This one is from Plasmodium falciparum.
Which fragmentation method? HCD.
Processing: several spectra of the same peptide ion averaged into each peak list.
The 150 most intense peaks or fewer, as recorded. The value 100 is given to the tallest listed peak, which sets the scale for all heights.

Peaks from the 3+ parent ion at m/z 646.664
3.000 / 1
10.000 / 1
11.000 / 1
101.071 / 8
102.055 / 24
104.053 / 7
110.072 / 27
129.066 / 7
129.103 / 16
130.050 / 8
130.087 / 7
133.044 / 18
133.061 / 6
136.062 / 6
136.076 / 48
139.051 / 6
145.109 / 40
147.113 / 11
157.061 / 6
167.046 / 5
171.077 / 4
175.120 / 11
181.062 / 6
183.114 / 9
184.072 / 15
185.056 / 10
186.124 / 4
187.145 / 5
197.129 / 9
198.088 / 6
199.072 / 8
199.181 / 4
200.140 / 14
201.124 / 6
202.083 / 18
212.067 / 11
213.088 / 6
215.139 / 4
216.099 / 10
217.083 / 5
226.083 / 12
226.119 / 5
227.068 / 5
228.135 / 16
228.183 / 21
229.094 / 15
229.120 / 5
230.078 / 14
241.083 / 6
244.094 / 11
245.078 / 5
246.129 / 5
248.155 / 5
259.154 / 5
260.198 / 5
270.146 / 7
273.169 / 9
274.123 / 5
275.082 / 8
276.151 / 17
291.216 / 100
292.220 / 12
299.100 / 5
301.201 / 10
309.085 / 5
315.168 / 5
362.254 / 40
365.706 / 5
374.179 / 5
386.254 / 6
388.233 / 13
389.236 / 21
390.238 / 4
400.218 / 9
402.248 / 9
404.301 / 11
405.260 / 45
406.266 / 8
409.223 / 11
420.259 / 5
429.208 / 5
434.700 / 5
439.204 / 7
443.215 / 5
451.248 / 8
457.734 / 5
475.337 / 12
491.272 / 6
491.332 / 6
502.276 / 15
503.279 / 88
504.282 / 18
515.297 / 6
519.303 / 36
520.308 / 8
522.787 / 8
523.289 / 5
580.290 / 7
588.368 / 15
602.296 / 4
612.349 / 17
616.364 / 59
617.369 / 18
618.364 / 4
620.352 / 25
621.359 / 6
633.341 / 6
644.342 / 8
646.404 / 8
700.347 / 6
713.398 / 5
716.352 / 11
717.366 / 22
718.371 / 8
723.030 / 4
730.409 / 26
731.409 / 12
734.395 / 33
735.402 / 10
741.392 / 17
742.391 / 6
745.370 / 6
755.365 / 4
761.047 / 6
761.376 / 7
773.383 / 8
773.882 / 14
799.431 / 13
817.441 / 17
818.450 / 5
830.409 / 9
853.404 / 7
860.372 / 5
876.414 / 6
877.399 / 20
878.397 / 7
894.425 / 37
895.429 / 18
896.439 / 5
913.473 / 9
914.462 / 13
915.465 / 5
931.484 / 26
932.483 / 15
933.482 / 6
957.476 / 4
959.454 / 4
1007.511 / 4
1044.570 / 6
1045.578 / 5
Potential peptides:
1. [iTRAQ4plex]-MININSNIC[Carbamidomethyl]NTNNK[iTRAQ4plex] (99%)
PTMs: an iTRAQ 4-plex tag on the N-terminus, carbamidomethylation on C9 and an iTRAQ 4-plex tag on K14 | Theoretical neutral mass: 1936.9703 Da | Share of listed intensity explained: 58%
Marked peaks:
  291.216 y1
  405.260 y2
  519.303 y3
  620.352 y4
  734.395 y5
  894.425 y6
  1007.511 y7
  276.151 b1
  389.236 b2
  503.279 b3
  616.364 b4
  730.409 b5
  817.441 b6
  931.484 b7
  1044.570 b8
  388.233 y2-NH3
  502.276 y3-NH3
  717.366 y5-NH3
  876.414 y6-H2O
  877.399 y6-NH3
  439.204 y6-NH3^2+
  799.431 b6-H2O
  913.473 b7-H2O
  914.462 b7-NH3
  248.155 a1
  588.368 a4
  184.072 int NS-H2O
  198.088 int NT-H2O
  200.140 int IN-CO
  202.083 int NS
  216.099 int NT
  228.135 int IN
  229.094 int NN
  246.129 int IC[Carbamidomethyl]-CO
  274.123 int IC[Carbamidomethyl]
  275.082 int C[Carbamidomethyl]N
  315.168 int INS
  429.208 int NINS
  104.053 Imm-M
  133.044 Imm-C(cam)
  145.109 cleaved tag
  292.220 y1 isotope
  390.238 b2 isotope
  406.266 y2 isotope
  504.282 b3 isotope
  520.308 y3 isotope
  617.369 b4 isotope
  618.364 b4 2nd isotope
  621.359 y4 isotope
  718.371 y5-NH3 isotope
  731.409 b5 isotope
  735.402 y5 isotope
  818.450 b6 isotope
  878.397 y6-NH3 isotope
  895.429 y6 isotope
  896.439 y6 2nd isotope
  915.465 b7-NH3 isotope
  932.483 b7 isotope
  933.482 b7 2nd isotope
  1045.578 b8 isotope